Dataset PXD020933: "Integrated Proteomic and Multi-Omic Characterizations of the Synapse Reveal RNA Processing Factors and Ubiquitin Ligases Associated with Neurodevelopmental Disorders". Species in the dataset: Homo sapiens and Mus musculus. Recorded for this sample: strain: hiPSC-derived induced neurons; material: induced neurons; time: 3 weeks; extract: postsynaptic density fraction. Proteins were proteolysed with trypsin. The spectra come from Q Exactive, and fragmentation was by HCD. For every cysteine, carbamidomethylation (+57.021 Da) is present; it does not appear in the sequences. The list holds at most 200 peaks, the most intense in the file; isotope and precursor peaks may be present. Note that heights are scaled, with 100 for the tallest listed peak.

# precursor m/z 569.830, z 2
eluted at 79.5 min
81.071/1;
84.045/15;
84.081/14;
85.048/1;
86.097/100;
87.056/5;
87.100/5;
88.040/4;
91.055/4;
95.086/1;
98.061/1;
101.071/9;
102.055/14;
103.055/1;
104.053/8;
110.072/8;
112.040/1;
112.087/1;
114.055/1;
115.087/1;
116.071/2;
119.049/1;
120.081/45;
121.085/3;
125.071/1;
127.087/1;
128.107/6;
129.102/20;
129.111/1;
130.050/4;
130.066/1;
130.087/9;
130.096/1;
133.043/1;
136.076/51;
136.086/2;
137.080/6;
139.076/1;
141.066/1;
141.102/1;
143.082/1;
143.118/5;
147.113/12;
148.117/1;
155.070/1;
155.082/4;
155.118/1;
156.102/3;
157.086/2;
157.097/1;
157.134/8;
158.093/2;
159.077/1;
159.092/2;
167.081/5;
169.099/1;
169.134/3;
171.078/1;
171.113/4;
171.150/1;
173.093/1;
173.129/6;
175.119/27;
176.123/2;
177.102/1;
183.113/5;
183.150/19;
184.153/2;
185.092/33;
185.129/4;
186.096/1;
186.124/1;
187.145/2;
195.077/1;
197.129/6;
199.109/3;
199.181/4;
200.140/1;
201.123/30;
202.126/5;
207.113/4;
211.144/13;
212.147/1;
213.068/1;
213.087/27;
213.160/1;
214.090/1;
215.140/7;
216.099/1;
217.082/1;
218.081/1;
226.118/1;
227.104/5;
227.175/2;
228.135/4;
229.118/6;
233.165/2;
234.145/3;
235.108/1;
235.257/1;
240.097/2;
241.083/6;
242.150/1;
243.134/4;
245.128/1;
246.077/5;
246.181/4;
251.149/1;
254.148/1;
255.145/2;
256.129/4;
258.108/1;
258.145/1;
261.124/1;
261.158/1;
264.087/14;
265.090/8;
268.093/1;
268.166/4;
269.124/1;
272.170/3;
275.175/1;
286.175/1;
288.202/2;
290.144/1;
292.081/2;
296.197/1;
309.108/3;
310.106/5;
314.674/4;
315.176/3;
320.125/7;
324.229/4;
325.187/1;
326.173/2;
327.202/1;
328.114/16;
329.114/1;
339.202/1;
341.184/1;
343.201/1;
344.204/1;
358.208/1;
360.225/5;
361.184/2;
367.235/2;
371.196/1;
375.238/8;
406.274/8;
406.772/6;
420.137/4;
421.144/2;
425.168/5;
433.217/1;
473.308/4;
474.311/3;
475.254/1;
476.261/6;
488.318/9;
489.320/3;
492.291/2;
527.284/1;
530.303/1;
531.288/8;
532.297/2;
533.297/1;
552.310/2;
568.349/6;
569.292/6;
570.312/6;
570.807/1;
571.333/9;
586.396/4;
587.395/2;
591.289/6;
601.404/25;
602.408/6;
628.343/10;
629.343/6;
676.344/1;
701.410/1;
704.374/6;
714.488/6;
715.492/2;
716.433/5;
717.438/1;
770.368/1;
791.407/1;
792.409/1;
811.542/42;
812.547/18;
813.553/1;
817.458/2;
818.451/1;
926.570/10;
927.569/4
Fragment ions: 86.097: Imm-L/I | 87.100: Imm-L/I isotope | 88.040: Imm-D | 112.087: Imm-R-NH3 | 114.055: a1 | 158.093: y1-NH3 | 175.119: y1 | 176.123: y1 isotope | 185.092: a2 | 186.096: a2 isotope | 195.077: b2-H2O | 213.087: b2 | 214.090: b2 isotope | 288.202: y2 | 310.106: b3-H2O | 324.229: int(PIL) | 326.173: int(DPI) | 328.114: b3 | 329.114: b3 isotope | 358.208: y3-NH3 | 375.238: y3 | 406.274: y7++ | 406.772: y7++ isotope | 425.168: b4 | 488.318: y4 | 489.320: y4 isotope | 601.404: y5 | 602.408: y5 isotope | 714.488: y6 | 715.492: y6 isotope | 811.542: y7 | 812.547: y7 isotope | 813.553: y7 2nd isotope | 926.570: y8 | 927.569: y8 isotope
Ranking:
#1 [Delta:H(2)C(2)]-DADPILISLR, fair, 80%
Neutral mass: 1137.645 Da